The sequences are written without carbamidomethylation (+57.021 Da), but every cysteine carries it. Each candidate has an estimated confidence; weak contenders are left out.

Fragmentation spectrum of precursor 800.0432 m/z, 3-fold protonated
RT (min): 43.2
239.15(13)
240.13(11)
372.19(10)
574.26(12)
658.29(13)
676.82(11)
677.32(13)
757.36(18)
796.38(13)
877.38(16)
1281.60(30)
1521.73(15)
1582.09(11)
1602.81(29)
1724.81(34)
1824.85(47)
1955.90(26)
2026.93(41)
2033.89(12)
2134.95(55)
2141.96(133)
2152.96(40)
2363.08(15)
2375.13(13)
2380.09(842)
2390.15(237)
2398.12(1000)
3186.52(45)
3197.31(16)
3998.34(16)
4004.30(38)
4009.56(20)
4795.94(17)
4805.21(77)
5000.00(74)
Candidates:
1. QKDAMTEEIAGPHICGEGIDAR - 90%
Modified residues: only the fixed ones
Calculated monoisotopic mass: 2397.1053 Da
Observed mass: 2397.108 Da
Order not fixed by the main ion series: T6-I9, G11-I14, C15-D20, A21-R22
Peak labels: 2398.12 -> parent, 2141.96 -> y20, 2134.95 -> b20-H2O, 1824.85 -> y17, 2026.93 -> y19, 2152.96 -> b20, 1281.60 -> y12, 1955.90 -> y18, 757.36 -> y21³⁺, 877.38 -> y8, 1521.73 -> b14, 677.32 -> y13²⁺ 13C, 239.15 -> b2-H2O, 574.26 -> b5, 676.82 -> y13²⁺, 240.13 -> b2-NH3, 372.19 -> b3

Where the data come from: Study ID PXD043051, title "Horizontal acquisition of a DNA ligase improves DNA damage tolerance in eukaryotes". Material from Adineta vaga was analysed. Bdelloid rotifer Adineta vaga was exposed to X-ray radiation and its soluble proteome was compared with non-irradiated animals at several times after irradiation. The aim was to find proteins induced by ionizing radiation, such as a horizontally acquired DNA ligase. Conditions of this sample: material: whole animal soluble protein extract. Proteins were digested with trypsin. Analysis was carried out on timsTOF Pro.